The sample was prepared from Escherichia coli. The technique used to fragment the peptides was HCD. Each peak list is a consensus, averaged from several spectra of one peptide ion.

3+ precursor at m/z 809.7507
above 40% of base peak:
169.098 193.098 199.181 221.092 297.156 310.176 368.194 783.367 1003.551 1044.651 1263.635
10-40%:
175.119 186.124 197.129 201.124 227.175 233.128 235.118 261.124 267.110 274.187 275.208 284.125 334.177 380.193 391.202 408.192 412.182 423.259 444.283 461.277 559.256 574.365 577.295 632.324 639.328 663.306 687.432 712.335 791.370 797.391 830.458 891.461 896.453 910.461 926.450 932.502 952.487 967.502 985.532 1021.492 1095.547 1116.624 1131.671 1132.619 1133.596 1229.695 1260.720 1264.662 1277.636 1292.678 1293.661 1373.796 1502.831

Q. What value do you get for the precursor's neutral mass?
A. 2426.230 Da, from (m/z − 1.00728) × 3.

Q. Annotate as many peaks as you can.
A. 310.18 (y2 +YK) | 423.26 (y3 +L) | 712.34 (y5 +C(cam)E) | 783.37 (y6 +A) | 896.45 (y7 +L) | 967.50 (y8 +A) | 1095.55 (y9 +Q) | 1263.64 (y11 +PA) | 632.32 (y11^2+) | 227.18 (b2 +LL) | 461.28 (b4 +PH) | 574.37 (b5 +I) | 985.53 (b9) | 199.18 (a2) | 284.13 (PAD internal) | 297.16 (PAQ internal) | 368.19 (PAQA internal) | 412.18 (PADQ internal)

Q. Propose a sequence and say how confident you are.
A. LLPHIPADQF(diox)PAQALAC(cam)ELYK [99%]

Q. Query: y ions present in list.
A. y2, y3, y5, y6, y7, y8, y9 and y11.

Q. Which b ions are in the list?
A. b2, b4, b5 and b9.

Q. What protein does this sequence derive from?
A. Tryptophanase (tnaA, P0A853), residues 367 to 387.